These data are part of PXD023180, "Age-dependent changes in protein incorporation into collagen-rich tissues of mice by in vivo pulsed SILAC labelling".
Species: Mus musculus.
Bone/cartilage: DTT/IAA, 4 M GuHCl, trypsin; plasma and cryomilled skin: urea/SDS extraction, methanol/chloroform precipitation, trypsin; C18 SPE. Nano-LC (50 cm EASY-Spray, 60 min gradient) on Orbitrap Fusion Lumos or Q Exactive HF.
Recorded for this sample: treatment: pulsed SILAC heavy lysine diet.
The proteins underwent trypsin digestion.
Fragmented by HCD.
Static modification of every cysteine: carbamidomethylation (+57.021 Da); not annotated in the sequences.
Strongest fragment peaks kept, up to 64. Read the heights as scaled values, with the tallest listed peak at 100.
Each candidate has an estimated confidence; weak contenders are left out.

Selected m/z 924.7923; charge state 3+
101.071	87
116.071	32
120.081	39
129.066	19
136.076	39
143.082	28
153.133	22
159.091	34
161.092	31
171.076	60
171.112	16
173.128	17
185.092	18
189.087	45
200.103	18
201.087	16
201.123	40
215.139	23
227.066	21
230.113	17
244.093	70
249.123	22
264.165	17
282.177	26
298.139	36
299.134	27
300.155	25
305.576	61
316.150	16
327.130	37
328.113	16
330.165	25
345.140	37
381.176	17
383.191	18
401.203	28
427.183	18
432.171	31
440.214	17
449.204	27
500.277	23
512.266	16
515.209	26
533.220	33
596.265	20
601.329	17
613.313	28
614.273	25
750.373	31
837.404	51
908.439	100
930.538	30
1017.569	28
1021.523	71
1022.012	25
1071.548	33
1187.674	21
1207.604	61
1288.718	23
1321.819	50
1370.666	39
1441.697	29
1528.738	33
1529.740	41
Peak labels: 153.133 = y1 | 282.177 = y2 | 512.266 = y4 | 613.313 = y5 | 750.373 = y6 | 837.404 = y7 | 908.439 = y8 | 1021.523 = y9 | 1207.604 = y10 | 1370.666 = y11 | 1441.697 = y12 | 1528.738 = y13 | 189.087 = b2 | 432.171 = b4 | 533.220 = b5 | 264.165 = y2-H2O | 171.076 = b2-H2O | 299.134 = b3-H2O | 515.209 = b5-H2O | 614.273 = b6-H2O | 161.092 = a2 | 173.128 = int. TV-CO | 201.123 = int. TV | 215.139 = int. TL | 230.113 = int. TQ | 244.093 = int. QD | 298.139 = int. DTV-H2O | 300.155 = int. LDA | 316.150 = int. DTV | 327.130 = int. TQD-H2O | 330.165 = int. TLD | 345.140 = int. TQD | 401.203 = int. TLDA | 101.071 = immonium Q | 136.076 = immonium Y | 159.091 = immonium W | 1529.740 = y13 iso1
Plausible peptides:
1. STQDTVVTLDALSAYWIASHTTEEK(+6.02) (99%)
Mods: a heavy SILAC label on K25
Intensity explained: 67%
Bonds covered: 15 of 24